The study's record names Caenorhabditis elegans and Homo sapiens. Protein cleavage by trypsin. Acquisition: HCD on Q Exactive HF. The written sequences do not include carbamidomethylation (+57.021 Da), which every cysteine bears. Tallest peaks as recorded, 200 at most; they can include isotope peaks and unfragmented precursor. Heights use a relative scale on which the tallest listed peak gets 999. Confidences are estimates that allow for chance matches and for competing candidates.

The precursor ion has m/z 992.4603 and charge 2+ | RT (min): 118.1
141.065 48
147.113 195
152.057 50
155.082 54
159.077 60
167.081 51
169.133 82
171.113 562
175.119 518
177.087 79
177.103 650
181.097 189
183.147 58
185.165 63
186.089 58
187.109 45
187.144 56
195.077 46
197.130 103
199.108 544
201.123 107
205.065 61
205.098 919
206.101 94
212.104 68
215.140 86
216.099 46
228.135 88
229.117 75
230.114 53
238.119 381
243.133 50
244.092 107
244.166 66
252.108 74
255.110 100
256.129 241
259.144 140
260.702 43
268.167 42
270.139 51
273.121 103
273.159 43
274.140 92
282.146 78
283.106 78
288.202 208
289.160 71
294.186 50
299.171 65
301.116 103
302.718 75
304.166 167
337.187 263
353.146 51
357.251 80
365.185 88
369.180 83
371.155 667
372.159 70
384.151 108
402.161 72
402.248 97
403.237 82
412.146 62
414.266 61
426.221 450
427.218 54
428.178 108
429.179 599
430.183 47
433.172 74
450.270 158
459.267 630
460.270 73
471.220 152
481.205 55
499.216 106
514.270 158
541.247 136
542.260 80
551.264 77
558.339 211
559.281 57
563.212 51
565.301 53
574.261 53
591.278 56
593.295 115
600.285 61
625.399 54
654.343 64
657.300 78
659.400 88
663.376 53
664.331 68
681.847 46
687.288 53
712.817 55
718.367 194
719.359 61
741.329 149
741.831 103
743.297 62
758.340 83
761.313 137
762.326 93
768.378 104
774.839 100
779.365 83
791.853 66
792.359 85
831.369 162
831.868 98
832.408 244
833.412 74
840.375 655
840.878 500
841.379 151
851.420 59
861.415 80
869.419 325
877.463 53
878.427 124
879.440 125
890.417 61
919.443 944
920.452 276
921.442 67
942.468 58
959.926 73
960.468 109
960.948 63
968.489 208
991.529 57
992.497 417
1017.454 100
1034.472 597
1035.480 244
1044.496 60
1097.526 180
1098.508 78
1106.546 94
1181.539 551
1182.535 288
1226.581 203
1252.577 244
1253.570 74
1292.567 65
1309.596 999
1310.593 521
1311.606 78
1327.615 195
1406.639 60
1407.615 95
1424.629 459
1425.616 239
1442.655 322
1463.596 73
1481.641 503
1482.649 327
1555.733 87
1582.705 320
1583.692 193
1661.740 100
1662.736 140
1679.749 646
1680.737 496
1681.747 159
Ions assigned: 1309.596 -> y11-18; 429.179 -> b4; 1310.593 -> y11-18 isotope; 175.119 -> y1; 1424.629 -> y12-18; 426.221 -> y3; 869.419 -> y7; 1442.655 -> y12; 968.489 -> y8; 1226.581 -> y10; 1327.615 -> y11; 1097.526 -> y9; 514.270 -> a5; 541.247 -> y4; 593.295 -> b6-64; 768.378 -> y6; 197.130 -> a2; 1555.733 -> y13; 758.340 -> b7; 542.260 -> b5; 657.300 -> b6; 282.146 -> b3; 1311.606 -> y11-18 2nd isotope; 433.172 -> int. GM[Oxidation]ID; 289.160 -> y2; 654.343 -> y5; 412.146 -> b4-17; 851.420 -> y7-18; 712.817 -> y12-18^2; 430.183 -> b4 isotope
Sequences that fit:
  [Gln->pyro-Glu]-QIGM[Oxidation]IDTEEVTNLDHNR (99%)
Chemical formula: C81H130N24O32S; Precursor error: +2.9 ppm; Cleavages seen: 14 of 16; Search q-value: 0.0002; Order not shown by the fragments: Q1-G3